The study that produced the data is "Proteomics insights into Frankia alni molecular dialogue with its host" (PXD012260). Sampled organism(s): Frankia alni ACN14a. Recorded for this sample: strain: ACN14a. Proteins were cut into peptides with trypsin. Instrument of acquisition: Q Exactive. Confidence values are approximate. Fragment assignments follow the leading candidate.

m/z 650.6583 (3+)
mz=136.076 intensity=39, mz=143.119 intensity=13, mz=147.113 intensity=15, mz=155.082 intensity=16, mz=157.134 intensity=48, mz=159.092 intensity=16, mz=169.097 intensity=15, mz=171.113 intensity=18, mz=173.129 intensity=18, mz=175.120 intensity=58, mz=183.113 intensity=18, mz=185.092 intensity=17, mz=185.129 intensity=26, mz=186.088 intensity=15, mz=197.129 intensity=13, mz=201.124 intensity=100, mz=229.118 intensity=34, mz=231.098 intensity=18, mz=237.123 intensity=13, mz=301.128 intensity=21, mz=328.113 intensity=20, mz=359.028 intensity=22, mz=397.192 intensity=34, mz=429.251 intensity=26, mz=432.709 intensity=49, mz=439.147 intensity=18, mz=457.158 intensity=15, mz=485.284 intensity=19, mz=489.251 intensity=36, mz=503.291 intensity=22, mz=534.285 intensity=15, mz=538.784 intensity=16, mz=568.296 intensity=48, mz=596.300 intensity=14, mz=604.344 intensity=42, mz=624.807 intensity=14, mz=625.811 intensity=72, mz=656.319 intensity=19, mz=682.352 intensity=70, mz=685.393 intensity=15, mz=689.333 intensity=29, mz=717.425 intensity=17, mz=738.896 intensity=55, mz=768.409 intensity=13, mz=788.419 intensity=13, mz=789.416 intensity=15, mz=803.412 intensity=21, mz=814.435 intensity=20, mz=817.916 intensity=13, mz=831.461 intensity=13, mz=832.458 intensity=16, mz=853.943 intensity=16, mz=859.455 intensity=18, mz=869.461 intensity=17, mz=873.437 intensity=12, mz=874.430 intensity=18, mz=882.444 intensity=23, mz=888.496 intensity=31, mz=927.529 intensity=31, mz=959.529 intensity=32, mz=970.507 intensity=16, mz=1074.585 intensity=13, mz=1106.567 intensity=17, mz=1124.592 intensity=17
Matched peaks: [(175.120, "y1"), (201.124, "a2"), (229.118, "b2"), (485.284, "y4-H2O"), (503.291, "y4"), (604.344, "y5"), (717.425, "y6"), (814.435, "y7-NH3"), (831.461, "y7"), (888.496, "y8"), (959.529, "y9"), (1106.567, "y10")]
Candidate: DLTDSVNVM[Oxidation]AGNLTTQVR (firm, 99%)
Calculated monoisotopic mass: 1948.9524 Da
Precursor error: +0.3 ppm
Explained intensity: 25%
Bonds covered: 9 of 17
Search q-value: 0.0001
Protein match: Circadian input-output histidine kinase CikA (FRAAL6414, Q0RBZ3)
Position in protein: 255-272
Species: Frankia alni